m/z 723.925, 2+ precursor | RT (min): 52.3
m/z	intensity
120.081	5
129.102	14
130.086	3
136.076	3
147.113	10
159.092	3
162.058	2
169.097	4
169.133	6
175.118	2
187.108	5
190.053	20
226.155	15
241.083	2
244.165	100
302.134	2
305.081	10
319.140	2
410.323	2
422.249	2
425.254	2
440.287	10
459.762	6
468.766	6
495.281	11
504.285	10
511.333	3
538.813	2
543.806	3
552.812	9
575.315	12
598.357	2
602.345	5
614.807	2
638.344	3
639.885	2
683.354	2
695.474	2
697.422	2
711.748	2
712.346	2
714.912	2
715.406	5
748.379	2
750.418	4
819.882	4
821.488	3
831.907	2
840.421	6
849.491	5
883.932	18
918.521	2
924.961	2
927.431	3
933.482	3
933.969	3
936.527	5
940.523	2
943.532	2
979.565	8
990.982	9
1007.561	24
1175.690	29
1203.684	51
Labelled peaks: 129.102: y1-H2O, 130.086: y1-NH3, 147.113: y1, 169.097: b2, 187.108: int(VS), 226.155: y2-H2O, 244.165: y2, 422.249: b4, 425.254: b9 2+, 440.287: y4, 459.762: b10-H2O 2+, 468.766: b10 2+, 495.281: b11-H2O 2+, 504.285: b11 2+, 543.806: b12-H2O 2+, 552.812: b12 2+, 598.357: y6, 602.345: b13 2+, 639.885: y13 2+, 697.422: y7, 715.406: precursor-NH3 2+, 750.418: b8, 849.491: b9, 918.521: b10-H2O, 936.527: b10, 979.565: a11, 1007.561: b11, 1175.690: a13, 1203.684: b13
Top candidate: PAPRGTGIVSAPVPK
ID confidence: 0.99
PTMs: none
Chemical formula: C65H111N19O18
Calculated mass: 1445.8354 Da
Cleavages seen: 9 of 14
Order not shown by the fragments: P1-A2, P3-R4, G5-I8

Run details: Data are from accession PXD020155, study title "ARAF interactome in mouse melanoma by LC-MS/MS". Species of origin: Mus musculus. The sample: strain: NRAS-mutated mouse melanoma cells; material: cultured melanoma cells; medium: HAM F-12 with 10% fetal bovine serum; extract: anti-ARAF immunoprecipitation, on-bead tryptic digest. For digestion, trypsin was used. The mass spectrometer used was Q Exactive HF-X, with HCD as the fragmentation method.